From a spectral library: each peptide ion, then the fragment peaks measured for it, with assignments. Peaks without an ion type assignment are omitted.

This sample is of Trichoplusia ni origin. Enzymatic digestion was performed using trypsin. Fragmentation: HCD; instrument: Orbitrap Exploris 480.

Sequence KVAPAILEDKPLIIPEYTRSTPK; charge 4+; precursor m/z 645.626
129.102 ... 91 y1-18
141.102 ... 6 b3-18(2+)
147.113 ... 5 y1
169.097 ... 16 int AP
199.180 ... 6 int IL-28
210.160 ... 5 b2-18
211.144 ... 20 b2-17
227.175 ... 5 int IL
228.171 ... 5 b2
244.128 ... 7 int DK
244.165 ... 10 y2
282.180 ... 13 b3-17
299.207 ... 8 b3
324.228 ... 20 int PLI
353.218 ... 6 int APAI
395.267 ... 5 int PAIL
437.312 ... 6 int PLII
467.301 ... 4 b5
505.623 ... 11 y13(3+)
539.779 ... 44 y9(2+)
580.380 ... 11 b6
596.320 ... 11 y10(2+)
639.336 ... 7 int PAILED
652.863 ... 6 y11(2+)
693.466 ... 8 b7
694.930 ... 5 b13(2+)
709.409 ... 5 y12(2+)
757.931 ... 17 y13(2+)
761.097 ... 8 y20(3+)
821.977 ... 7 y14(2+)
822.499 ... 6 b8
852.456 ... 8 y7
937.537 ... 7 b9
944.015 ... 6 y16(2+)
981.504 ... 9 y8
1000.556 ... 7 y17(2+)
1060.543 ... 6 y9-18
1065.635 ... 4 b10
1078.552 ... 100 y9
1191.635 ... 11 y10
1304.730 ... 5 y11
1514.859 ... 7 y13
Confidence in the match: 0.99

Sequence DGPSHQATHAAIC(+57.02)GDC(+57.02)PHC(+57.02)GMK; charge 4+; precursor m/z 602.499
129.102 ... 96 y1-18
130.086 ... 66 y1-17
133.043 ... 75 C(cam) immonium
147.113 ... 100 y1
365.163 ... 24 y6(2+)
457.200 ... 34 b9-18(2+)
466.206 ... 75 b9(2+)
495.207 ... 52 y4
501.725 ... 69 b10(2+)
528.732 ... 22 b11-17(2+)
537.242 ... 87 b11(2+)
598.002 ... 30 precursor-18(4+)
598.245 ... 25 precursor-17(4+)
611.219 ... 46 y10(2+)
632.266 ... 44 y5
710.613 ... 26 b20(3+)
729.319 ... 93 y6
794.341 ... 26 b8
889.351 ... 33 y7
1061.405 ... 32 y9
Confidence in the match: 0.99

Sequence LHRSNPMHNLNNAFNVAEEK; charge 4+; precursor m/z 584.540
120.081 ... 91 F immonium
129.102 ... 13 y1-18
147.113 ... 9 y1
186.123 ... 10 int NV-28
201.086 ... 6 int AE
214.118 ... 11 int NV
229.092 ... 8 int NN
258.145 ... 15 y2-18
262.119 ... 11 int FN
276.155 ... 17 y2
285.156 ... 6 int NVA
353.194 ... 8 b6(2+)
363.179 ... 15 b9(3+)
387.187 ... 11 y3-18
405.197 ... 9 y3
438.889 ... 11 b11(3+)
476.234 ... 47 y4
476.900 ... 20 b12(3+)
487.244 ... 19 b8(2+)
500.581 ... 12 b13(3+)
535.264 ... 7 b9-18(2+)
544.264 ... 48 b9(2+)
575.304 ... 17 y5
600.805 ... 21 b10(2+)
601.307 ... 24 b10(2+)+i
608.328 ... 17 b5
648.822 ... 6 b11-18(2+)
657.828 ... 47 b11(2+)
672.320 ... 13 y6-17
689.346 ... 47 y6
706.336 ... 27 b12-17(2+)
714.848 ... 100 b12(2+)
741.855 ... 16 b13-17(2+)
750.369 ... 41 b13(2+)
819.386 ... 5 b7-17
823.906 ... 5 b14(2+)
836.416 ... 60 b7
880.926 ... 12 b15(2+)
973.475 ... 10 b8
1087.527 ... 6 b9
Confidence in the match: 0.99